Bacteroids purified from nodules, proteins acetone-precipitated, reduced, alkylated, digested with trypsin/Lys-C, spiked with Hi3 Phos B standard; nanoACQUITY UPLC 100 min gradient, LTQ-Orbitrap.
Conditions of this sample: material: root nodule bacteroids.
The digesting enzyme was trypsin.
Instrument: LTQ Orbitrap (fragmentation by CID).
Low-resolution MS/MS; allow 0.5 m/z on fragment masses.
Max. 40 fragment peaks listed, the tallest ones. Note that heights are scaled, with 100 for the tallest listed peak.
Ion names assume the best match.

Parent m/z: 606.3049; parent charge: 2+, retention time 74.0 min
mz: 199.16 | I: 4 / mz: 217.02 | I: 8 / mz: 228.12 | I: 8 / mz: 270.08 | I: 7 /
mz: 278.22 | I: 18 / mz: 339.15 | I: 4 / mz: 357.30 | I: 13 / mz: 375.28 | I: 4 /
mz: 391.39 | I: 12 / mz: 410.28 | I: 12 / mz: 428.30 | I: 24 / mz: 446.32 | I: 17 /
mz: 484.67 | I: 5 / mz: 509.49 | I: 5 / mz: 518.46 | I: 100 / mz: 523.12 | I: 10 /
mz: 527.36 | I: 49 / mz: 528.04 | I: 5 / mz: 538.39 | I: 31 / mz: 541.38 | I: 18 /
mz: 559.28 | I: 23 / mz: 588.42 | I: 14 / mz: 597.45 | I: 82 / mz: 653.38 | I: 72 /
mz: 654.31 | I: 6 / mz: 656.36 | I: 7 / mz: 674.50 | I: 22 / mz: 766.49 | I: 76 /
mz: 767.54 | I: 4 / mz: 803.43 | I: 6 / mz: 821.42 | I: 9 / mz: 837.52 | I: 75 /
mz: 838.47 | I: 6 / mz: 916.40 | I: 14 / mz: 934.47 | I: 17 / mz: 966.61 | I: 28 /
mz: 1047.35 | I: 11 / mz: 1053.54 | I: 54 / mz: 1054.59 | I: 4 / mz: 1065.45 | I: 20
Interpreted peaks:
- y2, 278.22
- y3, 391.39
- y4, 538.39
- y5, 653.38
- y6, 766.49
- y7, 837.52
- y8, 966.61
- y9, 1053.54
- y9^2+, 527.36
- b4, 375.28
- b5, 446.32
- b6, 559.28
- b7, 674.50
- b8, 821.42
- b9, 934.47
- b10, 1065.45
- y7-H2O^2+, 410.28
- y9-H2O^2+, 518.46
- b3-H2O, 228.12
- b4-H2O, 357.30
- b5-H2O, 428.30
- b6-H2O, 541.38
- b7-H2O, 656.36
- b8-H2O, 803.43
- precursor-H2O^2+, 597.45
- y5 13C, 654.31
- y6 13C, 767.54
- y7 13C, 838.47
- y9 13C, 1054.59
Putative peptide: SASEALDFIMK
How sure: 99%
Mods: none
Calculated mass: 1210.5904 Da
Error: +4.0 ppm
Backbone bonds with an ion: 9 of 10
Organism: Rhizobium leguminosarum